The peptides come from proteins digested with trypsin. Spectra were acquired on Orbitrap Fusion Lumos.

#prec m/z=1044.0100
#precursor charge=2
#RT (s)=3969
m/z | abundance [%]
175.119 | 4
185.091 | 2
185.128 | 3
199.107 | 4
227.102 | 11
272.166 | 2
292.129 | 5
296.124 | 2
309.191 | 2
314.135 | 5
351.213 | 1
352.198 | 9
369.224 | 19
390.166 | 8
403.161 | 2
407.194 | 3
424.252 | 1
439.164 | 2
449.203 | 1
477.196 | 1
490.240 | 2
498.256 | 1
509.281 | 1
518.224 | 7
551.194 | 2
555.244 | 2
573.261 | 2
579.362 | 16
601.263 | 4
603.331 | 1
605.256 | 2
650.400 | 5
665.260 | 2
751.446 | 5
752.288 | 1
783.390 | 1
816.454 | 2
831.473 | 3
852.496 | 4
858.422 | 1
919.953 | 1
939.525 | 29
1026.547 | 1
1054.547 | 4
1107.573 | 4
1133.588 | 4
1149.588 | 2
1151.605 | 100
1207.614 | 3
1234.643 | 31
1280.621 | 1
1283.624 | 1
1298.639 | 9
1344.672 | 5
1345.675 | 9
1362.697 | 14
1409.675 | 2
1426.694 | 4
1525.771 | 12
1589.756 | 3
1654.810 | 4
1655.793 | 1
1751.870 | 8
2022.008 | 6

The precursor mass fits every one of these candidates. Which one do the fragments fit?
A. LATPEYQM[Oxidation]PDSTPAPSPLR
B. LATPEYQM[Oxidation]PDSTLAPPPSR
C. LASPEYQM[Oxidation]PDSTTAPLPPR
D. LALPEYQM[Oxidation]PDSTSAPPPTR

Best fit: C
Count the b and y ions that match: 2 for A, 2 for B, 15 for C and 2 for D.

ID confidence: 99%
Fragment ions:
175.119	y1
185.091	int(SP)
185.128	b2
199.107	int(PE-CO)
227.102	int(PE)
272.166	y2
292.129	int(YQ)
296.124	int(SPE-H2O)
314.135	int(SPE)
351.213	y3-H2O
352.198	y3-NH3
369.224	y3
390.166	int(PEY)
439.164	int(YQM[Oxidation])
477.196	int(SPEY)
498.256	b5
518.224	int(PEYQ)
579.362	y5
650.400	y6
665.260	int(PEYQM[Oxidation])
751.446	y7
852.496	y8
939.525	y9
1054.547	y10
1133.588	y11-H2O
1151.605	y11
1234.643	y12-CH4SO
1280.621	y12-H2O
1298.639	y12
1362.697	y13-CH4SO
1409.675	y13-NH3
1426.694	y13
1525.771	y14-CH4SO
1589.756	y14
1654.810	y15-CH4SO